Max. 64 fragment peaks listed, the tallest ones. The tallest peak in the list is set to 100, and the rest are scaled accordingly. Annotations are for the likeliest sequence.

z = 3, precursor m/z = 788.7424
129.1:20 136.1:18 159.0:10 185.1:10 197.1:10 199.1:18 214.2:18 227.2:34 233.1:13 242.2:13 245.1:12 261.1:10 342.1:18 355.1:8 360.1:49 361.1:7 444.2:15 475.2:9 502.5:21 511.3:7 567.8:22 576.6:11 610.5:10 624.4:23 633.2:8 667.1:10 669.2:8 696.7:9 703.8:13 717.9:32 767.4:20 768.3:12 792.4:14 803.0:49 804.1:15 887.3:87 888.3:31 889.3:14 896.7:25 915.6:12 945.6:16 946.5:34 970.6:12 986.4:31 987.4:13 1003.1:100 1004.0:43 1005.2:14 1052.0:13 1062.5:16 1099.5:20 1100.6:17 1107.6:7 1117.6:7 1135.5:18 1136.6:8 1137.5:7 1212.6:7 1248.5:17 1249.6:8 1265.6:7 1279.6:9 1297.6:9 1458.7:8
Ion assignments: 887.3 (y7); 444.2 (y7^2); 986.4 (y8); 1099.5 (y9); 1212.6 (y10); 1458.7 (y12); 1062.5 (y18^2); 242.2 (b2); 355.1 (b3); 511.3 (b9^2); 576.6 (b10^2); 1265.6 (b11); 633.2 (b11^2); 696.7 (b18^3); 567.8 (b10-H2O^2); 624.4 (b11-H2O^2); 214.2 (a2); 888.3 (y7 M+1); 987.4 (y8 M+1); 1100.6 (y9 M+1)
Best match: QLIN[Deamidated]TVHVDMLIVPLRDEEE
Match confidence: likely, 80%
Neutral mass: 2363.205 Da

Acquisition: Digestion: trypsin. These are HCD spectra acquired on Orbitrap Fusion. Fragment tolerance: 0.5 m/z.